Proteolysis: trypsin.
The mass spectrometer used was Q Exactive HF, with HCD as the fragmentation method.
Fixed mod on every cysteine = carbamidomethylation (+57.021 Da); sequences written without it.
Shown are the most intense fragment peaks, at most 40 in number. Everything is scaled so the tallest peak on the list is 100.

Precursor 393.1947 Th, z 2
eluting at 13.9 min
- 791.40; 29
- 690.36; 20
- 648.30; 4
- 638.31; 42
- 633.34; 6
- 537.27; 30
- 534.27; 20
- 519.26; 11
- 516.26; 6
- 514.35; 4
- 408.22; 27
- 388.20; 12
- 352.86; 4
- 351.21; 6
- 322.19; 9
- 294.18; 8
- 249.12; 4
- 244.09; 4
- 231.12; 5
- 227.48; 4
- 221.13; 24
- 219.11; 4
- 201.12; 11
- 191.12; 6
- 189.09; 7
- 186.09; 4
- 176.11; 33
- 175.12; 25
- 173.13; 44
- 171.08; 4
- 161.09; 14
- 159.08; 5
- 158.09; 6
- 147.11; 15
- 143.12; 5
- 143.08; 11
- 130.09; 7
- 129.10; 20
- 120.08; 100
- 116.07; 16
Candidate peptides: {"FTEGGFK": "firm"}
Calculated monoisotopic mass: 784.3756 Da
Intensity explained: 48%
Bonds covered: 6 of 6
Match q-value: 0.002
Neutral mass: 784.375 Da
Assignments:
  120.08 immonium F
  638.31 y6
  537.27 y5
  408.22 y4
  221.13 a2
  129.10 y1-H2O
  147.11 y1
  519.26 y5-H2O
  294.18 y2
  130.09 y1-NH3
  351.21 y3
  249.12 b2
  244.09 int. EGG